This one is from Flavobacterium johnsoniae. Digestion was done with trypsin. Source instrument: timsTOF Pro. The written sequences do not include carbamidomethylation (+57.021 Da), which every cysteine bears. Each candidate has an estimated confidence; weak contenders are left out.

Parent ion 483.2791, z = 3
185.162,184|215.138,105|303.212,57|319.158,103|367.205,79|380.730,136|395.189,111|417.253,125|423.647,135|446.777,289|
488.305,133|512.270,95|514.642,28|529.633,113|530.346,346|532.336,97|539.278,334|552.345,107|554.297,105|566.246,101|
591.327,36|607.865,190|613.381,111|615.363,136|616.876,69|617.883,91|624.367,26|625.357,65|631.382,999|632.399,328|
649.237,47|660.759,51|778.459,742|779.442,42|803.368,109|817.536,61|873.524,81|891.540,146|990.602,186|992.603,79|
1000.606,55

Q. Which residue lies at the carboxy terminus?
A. Arginine [R].

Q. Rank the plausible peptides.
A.
1. QSELVLFTLNKR	confident

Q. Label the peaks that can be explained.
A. 631.382: y5, 778.459: y6, 530.346: y4, 539.278: b5-H2O, 607.865: y10-H2O++, 990.602: y8, 891.540: y7, 380.730: y6-H2O++, 417.253: y3, 613.381: y5-H2O, 552.345: y9++, 215.138: int(TL), 873.524: y7-H2O, 616.876: y10++, 303.212: y2

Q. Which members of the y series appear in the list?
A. y2, y3, y4, y5, y6, y7, y8, y9 and y10.

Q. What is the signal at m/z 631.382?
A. Ion y5 is the peak at m/z 631.382: the last 5 residues (TLNKR), charge 1+.

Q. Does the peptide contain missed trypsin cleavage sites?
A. 1 (after K11).